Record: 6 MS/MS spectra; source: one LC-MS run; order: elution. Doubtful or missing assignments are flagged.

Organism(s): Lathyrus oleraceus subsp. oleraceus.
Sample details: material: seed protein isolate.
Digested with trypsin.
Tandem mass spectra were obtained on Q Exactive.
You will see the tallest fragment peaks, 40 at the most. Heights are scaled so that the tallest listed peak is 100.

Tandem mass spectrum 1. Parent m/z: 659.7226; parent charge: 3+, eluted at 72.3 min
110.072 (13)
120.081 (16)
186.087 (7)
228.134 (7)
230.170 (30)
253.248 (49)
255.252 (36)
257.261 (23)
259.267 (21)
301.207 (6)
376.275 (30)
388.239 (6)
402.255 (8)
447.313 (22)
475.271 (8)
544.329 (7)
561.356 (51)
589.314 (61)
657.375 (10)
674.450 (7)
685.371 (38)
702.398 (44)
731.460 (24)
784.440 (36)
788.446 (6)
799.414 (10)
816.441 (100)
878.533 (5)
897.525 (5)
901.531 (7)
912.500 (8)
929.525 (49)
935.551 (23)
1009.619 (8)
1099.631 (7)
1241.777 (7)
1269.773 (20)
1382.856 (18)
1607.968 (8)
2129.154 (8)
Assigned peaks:
- 120.081: imm(F)
- 186.087: int. NA
- 228.134: int. NL
- 230.170: cleaved tag
- 301.207: b1
- 376.275: y1
- 388.239: b2
- 447.313: y2
- 475.271: b3
- 544.329: y3-17
- 561.356: y3
- 589.314: b4
- 685.371: b5-17
- 702.398: b5
- 731.460: y5
- 788.446: a6
- 799.414: b6-17
- 816.441: b6
- 878.533: y6
- 901.531: a7
- 912.500: b7-17
- 929.525: b7
- 935.551: y7
- 1099.631: b9
Putative peptide: [TMT6plex]-ASSNLNLLGFGINAK[TMT6plex] (0.99)
Elemental formula: C83[13C]8H151N21[15N]2O25
Explained intensity: 67%
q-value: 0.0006
Measured neutral mass: 1976.146 Da

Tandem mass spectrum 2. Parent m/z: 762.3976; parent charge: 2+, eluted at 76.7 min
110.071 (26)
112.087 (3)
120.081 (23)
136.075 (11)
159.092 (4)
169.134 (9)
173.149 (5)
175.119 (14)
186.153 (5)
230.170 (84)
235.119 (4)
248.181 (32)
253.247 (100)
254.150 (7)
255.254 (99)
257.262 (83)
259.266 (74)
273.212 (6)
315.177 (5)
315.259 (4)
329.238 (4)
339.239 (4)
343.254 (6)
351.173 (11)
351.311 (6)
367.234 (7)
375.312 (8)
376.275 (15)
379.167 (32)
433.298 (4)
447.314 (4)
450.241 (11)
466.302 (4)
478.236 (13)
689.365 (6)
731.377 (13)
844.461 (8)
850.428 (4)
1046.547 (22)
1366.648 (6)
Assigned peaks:
- 112.087: imm(R-17)
- 175.119: y1
- 230.170: cleaved tag
- 351.173: a1
- 379.167: b1
- 450.241: a2
- 478.236: b2
- 731.377: b5
- 844.461: b6
- 850.428: y8
- 1046.547: y10
Putative peptide: [+229.1629]-C[+45.9877]VPVGLVVGTC[+45.9877]R (0.65)
Measured neutral mass: 1522.781 Da

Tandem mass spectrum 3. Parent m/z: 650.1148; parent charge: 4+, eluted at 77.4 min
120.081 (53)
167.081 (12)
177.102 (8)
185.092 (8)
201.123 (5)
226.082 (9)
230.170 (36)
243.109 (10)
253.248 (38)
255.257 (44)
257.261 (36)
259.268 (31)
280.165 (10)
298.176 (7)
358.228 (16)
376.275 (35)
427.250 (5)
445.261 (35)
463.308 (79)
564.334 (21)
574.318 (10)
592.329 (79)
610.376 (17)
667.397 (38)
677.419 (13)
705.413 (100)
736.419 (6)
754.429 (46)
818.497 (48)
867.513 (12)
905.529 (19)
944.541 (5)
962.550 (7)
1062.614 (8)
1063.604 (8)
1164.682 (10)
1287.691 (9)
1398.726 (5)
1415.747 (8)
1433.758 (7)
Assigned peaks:
- 120.081: imm(F)
- 167.081: int. PS-18
- 185.092: int. PS
- 201.123: int. LS
- 230.170: cleaved tag
- 243.109: int. QN
- 280.165: int. PSL-18
- 298.176: int. PSL
- 358.228: b1
- 376.275: y1
- 427.250: b2-18
- 445.261: b2
- 463.308: y2
- 564.334: a3
- 574.318: b3-18
- 592.329: b3
- 610.376: y3
- 667.397: y4
- 677.419: a4
- 705.413: b4
- 736.419: y5-18
- 754.429: y5
- 818.497: b5
- 867.513: y6
- 905.529: b6
- 944.541: b7-18
- 962.550: b7
- 1063.604: b8
- 1164.682: y9
- 1287.691: b10-18
- 1415.747: b11-18
- 1433.758: b11
Putative peptide: [TMT6plex]-QSFLLSGTQNQPSLLSGFSK[TMT6plex] (0.99)
Elemental formula: C111[13C]8H191N27[15N]2O35
Explained intensity: 81%
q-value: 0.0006
Measured neutral mass: 2596.430 Da

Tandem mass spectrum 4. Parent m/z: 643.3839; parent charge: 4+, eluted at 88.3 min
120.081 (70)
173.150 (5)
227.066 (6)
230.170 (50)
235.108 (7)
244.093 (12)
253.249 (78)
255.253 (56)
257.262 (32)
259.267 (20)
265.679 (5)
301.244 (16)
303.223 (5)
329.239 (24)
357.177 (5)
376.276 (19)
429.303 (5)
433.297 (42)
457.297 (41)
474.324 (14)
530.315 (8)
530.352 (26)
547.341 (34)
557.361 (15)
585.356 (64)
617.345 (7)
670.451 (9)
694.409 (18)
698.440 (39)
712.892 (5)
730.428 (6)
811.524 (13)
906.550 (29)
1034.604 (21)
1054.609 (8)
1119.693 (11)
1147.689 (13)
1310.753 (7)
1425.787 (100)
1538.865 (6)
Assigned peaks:
- 120.081: imm(F)
- 230.170: cleaved tag
- 265.679: y3^2+
- 357.177: int. DQI
- 376.276: y1
- 433.297: y2
- 530.352: y3
- 906.550: b4
- 1034.604: b5
- 1119.693: a6
- 1147.689: b6
- 1310.753: b7
- 1425.787: b8
- 1538.865: b9
Putative peptide: [TMT6plex]-GFK[TMT6plex]DQIYDIFQLLPGK[TMT6plex] selected as M+1 (0.98)
Elemental formula: C114[13C]12H196N23[15N]3O30
Explained intensity: 42%
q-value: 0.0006
Taxon: Pisum sativum
Measured neutral mass: 2569.506 Da (M+1 peak)

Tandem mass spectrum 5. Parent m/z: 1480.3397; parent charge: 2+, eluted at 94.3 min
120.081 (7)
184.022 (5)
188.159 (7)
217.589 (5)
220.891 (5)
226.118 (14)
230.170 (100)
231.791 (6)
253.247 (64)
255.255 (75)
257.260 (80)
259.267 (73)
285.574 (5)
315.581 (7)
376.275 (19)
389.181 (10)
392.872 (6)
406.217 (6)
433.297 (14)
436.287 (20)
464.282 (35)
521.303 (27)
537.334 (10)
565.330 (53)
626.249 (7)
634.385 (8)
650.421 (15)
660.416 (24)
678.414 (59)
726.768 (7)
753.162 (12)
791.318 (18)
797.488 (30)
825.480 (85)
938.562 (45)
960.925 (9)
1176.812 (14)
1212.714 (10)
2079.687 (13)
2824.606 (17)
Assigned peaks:
- 120.081: imm(F)
- 230.170: cleaved tag
- 376.275: y1
- 389.181: int. PQY
- 433.297: y2
- 436.287: a2
- 464.282: b2
- 537.334: a3
- 565.330: b3
- 650.421: a4
- 678.414: b4
- 797.488: a5
- 825.480: b5
- 938.562: b6
Putative peptide: [TMT6plex]-PHTLFLPQYTDADFILVVLNGK[TMT6plex] (0.90)
Elemental formula: C135[13C]8H221N29[15N]2O36
Explained intensity: 49%
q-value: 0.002
Taxon: Pisum sativum
Measured neutral mass: 2958.665 Da

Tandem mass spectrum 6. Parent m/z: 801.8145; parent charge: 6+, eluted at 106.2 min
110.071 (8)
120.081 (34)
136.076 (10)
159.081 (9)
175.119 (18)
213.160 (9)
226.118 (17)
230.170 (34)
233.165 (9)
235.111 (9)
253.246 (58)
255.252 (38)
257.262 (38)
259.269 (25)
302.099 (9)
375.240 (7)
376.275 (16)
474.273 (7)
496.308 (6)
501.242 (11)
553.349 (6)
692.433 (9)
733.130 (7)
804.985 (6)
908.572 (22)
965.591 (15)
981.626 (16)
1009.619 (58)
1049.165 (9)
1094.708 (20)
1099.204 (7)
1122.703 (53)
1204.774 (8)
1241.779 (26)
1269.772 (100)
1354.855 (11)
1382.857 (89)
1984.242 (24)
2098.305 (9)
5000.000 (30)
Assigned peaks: -
Putative peptide: unassigned
Measured neutral mass: 4804.843 Da